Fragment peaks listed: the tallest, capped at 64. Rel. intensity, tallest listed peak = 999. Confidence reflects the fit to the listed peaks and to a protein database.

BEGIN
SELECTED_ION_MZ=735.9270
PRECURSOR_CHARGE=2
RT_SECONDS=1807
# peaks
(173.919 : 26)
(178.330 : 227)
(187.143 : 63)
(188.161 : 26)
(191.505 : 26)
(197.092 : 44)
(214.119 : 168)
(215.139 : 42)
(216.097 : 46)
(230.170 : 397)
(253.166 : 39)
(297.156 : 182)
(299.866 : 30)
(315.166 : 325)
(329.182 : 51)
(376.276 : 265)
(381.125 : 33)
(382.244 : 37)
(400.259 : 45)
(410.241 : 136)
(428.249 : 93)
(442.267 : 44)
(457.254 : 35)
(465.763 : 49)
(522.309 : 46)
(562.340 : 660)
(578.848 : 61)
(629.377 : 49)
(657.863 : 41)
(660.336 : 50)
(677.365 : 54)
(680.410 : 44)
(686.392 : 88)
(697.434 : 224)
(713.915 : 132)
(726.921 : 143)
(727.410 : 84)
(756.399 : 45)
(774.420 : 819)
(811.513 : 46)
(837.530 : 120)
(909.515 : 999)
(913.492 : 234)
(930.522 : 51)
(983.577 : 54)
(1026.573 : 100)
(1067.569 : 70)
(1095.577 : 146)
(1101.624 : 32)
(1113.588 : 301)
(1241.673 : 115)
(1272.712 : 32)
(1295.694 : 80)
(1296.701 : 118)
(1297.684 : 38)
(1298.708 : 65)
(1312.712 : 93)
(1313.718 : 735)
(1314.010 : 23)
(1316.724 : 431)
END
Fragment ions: 376.276 y1 +K[+229.1629], 562.340 y3 +GE, 677.365 y4 +D, 774.420 y5 +P, 930.522 y6 +R, 465.763 y6++, 522.309 y7++ +I, 578.848 y8++ +L, 629.377 y9++ +T, 686.392 y10++ +N, 214.119 b2 +VN, 315.166 b3 +T, 428.249 b4 +L, 697.434 b6 +IR, 909.515 b8 +PD, 1095.577 b10 +GE, 660.336 y4-NH3, 913.492 y6-NH3, 457.254 y6-NH3++, 1026.573 y7-NH3, 197.092 b2-NH3, 297.156 b3-H2O, 410.241 b4-H2O, 680.410 b6-NH3, 400.259 a4, 726.921 precursor-H2O++, 727.410 precursor-NH3++, 187.143 int(TL-CO), 215.139 int(TL), 216.097 int(NT), 329.182 int(NTL), 442.267 int(NTLI), 230.170 cleaved tag
Proposed sequence: VNTLIRPDGEK[+229.1629]
Confidence: secure
Formula: C61[13C]4H112N17[15N]O20
Theoretical neutral mass: 1469.8405 Da
Mass error: -0.7 ppm
Explained intensity: 66%
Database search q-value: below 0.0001
Organism: Homo sapiens
Observed mass: 1469.839 Da
Residues the ladder does not order: G9-E10

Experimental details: Material from Homo sapiens was analysed. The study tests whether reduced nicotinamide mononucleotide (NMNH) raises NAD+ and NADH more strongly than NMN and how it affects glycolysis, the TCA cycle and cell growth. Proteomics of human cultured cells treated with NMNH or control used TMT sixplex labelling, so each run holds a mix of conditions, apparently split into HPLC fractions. Sample conditions: material: cultured cells. The proteins underwent trypsin digestion. MS2 spectra: HCD, acquired on Orbitrap Fusion Lumos.